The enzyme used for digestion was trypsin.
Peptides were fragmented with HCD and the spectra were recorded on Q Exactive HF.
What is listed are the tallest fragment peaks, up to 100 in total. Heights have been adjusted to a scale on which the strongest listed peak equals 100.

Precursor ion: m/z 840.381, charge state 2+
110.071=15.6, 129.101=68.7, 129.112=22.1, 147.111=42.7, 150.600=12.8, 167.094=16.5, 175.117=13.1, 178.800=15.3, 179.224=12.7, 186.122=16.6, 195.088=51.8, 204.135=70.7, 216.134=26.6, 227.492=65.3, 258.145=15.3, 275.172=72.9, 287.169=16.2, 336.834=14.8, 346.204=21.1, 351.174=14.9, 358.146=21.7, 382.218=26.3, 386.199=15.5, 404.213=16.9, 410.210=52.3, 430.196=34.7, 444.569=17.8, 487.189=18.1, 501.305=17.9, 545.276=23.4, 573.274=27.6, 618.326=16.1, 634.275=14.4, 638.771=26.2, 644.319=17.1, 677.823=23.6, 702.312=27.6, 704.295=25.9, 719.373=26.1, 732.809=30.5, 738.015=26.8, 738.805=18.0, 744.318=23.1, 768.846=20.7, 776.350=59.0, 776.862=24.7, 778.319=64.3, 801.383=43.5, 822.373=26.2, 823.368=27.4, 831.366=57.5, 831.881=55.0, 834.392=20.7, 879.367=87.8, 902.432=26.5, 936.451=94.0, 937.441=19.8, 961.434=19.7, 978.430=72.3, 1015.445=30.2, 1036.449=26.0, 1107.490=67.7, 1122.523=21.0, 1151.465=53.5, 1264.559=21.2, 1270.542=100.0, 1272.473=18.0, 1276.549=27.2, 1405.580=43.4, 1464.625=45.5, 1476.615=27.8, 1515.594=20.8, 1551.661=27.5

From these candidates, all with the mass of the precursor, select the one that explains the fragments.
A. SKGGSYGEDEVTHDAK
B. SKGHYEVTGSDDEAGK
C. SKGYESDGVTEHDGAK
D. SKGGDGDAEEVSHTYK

Final answer: B, SKGHYEVTGSDDEAGK. Series b and y, matched ions: 5 for A, 24 for B, 7 for C and 5 for D.

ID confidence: very strong
Identified fragments:
y12+	1270.54
y9+	879.37
y3+	275.17
y10+	978.43
y2+	204.14
y1-H2O+	129.10
y11+	1107.49
y8+	778.32
prec-H2O++	831.37
prec-NH3++	831.88
b4+	410.21
int(GH)	195.09
y14+	1464.63
b7+	801.38
b13+	1405.58
y1+	147.11
y14++	732.81
b14+	1476.62
b5+	573.27
b6+	702.31
b12+	1276.55
b2+	216.13
b8+	902.43
a4+	382.22
b12++	638.77
y13++	704.30
int(GHY)	358.15
int(GHYE)	487.19
b14++	738.81
y4+	404.21
y2-H2O+	186.12
int(GH-CO)	167.09
H immonium	110.07
y4-H2O+	386.20
y3-NH3+	258.15
y6+	634.28